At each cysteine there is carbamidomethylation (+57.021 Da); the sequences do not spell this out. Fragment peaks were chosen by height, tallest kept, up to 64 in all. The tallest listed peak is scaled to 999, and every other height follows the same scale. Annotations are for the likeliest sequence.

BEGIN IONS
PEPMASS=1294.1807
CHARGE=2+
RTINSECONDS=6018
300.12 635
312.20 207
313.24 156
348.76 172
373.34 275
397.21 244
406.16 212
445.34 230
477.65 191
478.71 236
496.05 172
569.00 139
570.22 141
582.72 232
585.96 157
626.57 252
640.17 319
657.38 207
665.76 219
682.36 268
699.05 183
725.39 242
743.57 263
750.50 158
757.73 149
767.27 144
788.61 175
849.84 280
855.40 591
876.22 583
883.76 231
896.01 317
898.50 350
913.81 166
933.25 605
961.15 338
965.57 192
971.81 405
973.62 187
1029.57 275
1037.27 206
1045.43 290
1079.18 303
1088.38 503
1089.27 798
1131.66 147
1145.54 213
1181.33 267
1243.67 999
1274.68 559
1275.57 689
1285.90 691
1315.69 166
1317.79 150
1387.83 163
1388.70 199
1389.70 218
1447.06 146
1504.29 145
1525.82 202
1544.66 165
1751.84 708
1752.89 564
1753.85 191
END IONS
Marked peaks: {"373.34": "y3", "682.36": "y6", "1274.68": "y12", "1387.83": "y13", "876.22": "y16^2", "1088.38": "y20^2", "300.12": "b3", "657.38": "b12^2", "1045.43": "y9 or b10-18"}
Peptide: VEALPVDLPEHIASASFETHAVVR - 0.90
PTMs: none | Formula: C116H183N31O36 | Calculated mass: 2586.3442 Da | Error: +1.0 ppm | Backbone bonds with an ion: 7 of 23 | From protein: Vitellogenin 6 precursor (vtg6, A0A8M1NG90) | Residues: 908-931 | Species: Danio rerio | Order taken from the database: V1-A3, P5-L8, P9-H11, A13-E18, T19-A21, V22-R24

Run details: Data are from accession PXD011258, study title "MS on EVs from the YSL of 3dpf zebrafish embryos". Sample source (organism): Danio rerio. Experimental condition: material: extracellular vesicles. Proteins were subjected to digestion with trypsin. MS instrument: LTQ Orbitrap | fragmentation: HCD. Fragment m/z values are accurate only to about 0.5.